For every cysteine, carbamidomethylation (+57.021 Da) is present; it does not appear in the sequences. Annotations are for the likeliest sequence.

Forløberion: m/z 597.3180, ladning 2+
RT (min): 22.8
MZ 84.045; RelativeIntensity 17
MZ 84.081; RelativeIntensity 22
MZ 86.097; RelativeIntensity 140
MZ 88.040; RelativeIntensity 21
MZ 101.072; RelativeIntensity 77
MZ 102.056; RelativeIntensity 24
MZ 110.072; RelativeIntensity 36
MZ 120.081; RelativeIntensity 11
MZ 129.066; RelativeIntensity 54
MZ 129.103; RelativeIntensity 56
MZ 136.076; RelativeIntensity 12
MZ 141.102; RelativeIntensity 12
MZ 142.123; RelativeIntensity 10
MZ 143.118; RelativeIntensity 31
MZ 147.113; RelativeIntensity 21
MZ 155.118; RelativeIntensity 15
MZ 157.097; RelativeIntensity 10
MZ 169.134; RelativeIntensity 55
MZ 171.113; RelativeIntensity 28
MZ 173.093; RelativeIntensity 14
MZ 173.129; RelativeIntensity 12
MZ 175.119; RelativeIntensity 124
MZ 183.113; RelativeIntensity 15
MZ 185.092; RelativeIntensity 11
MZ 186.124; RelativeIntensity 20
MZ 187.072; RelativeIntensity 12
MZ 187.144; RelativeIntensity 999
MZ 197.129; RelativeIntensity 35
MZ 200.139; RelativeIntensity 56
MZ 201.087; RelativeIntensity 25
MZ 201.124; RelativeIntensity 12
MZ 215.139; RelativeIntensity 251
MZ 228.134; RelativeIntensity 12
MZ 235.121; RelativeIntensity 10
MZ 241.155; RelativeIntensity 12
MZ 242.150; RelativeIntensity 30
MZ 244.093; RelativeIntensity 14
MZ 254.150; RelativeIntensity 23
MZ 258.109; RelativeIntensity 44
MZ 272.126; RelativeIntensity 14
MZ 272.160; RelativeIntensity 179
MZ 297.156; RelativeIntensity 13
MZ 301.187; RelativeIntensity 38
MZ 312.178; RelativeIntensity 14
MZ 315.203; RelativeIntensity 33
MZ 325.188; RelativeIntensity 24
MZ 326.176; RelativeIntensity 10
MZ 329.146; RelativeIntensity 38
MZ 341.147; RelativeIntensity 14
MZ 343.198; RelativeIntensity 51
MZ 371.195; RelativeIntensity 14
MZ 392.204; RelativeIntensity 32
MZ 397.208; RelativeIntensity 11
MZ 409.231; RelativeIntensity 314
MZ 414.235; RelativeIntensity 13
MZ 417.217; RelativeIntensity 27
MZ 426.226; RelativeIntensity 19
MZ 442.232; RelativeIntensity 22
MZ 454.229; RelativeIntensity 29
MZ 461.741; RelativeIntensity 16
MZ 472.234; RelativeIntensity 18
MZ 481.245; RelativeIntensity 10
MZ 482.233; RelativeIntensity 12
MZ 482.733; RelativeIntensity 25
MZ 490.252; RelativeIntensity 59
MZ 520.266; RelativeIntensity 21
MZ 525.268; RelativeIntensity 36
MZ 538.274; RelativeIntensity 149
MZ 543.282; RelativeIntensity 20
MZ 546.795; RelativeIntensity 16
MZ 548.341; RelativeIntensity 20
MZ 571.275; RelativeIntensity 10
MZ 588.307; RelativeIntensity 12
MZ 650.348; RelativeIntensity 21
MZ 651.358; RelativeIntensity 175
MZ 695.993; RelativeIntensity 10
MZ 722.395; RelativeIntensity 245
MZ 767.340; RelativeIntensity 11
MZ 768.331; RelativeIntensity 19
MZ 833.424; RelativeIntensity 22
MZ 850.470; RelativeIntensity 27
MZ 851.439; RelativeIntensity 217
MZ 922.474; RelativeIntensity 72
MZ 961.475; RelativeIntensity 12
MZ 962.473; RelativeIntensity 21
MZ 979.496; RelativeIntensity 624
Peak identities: y1 +R 175.119, y2 +H 312.178, y3 +P 409.231, y4 +E 538.274, y5 +L 651.358, y6 +A 722.395, y7 +E 851.439, y7++ 426.226, y8 +A 922.474, y8++ 461.741, y9 +G 979.496, y9++ 490.252, y10++ +L 546.795, b2 +TL 215.139, b3 +G 272.160, b4 +A 343.198, b6 +EA 543.282, y3-NH3 392.204, y4-H2O 520.266, y7-H2O 833.424, y7-H2O++ 417.217, y9-NH3 962.473, y9-H2O++ 481.245, b2-H2O 197.129, b3-H2O 254.150, b4-H2O 325.188, b5-H2O 454.229, b6-H2O 525.268, a2 187.144, a4 315.203, p-H2O++ 588.307, internal-GA-CO 101.072, internal-GA 129.066, internal-LG-CO 143.118, internal-LG 171.113, internal-AE-CO 173.093, internal-AE 201.087, internal-PH 235.121, internal-LGA 242.150, internal-GAE 258.109, internal-AEA 272.126, internal-GAEA 329.146, internal-LGAE 371.195, Imm-E-H2O 84.045, Imm-L/I 86.097, Imm-E 102.056, Imm-H 110.072
Best candidate: TLGAEALEPHR
Est. probability: 99%
Not ruled out: none
Modifications: none; Formula: C51H84N16O17; Theoretical neutral mass: 1192.6200 Da; Share of listed intensity explained: 86%; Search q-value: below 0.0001; Source protein: Energy-dependent translational throttle protein EttA (ettA, A0A6L9JRA0); Taxon: Photorhabdus laumondii; Order not fixed by the main ion series: none

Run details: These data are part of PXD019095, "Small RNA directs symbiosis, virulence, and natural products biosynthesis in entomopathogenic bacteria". Organism of origin: Photorhabdus laumondii. Protease: trypsin. These spectra were measured on Q Exactive.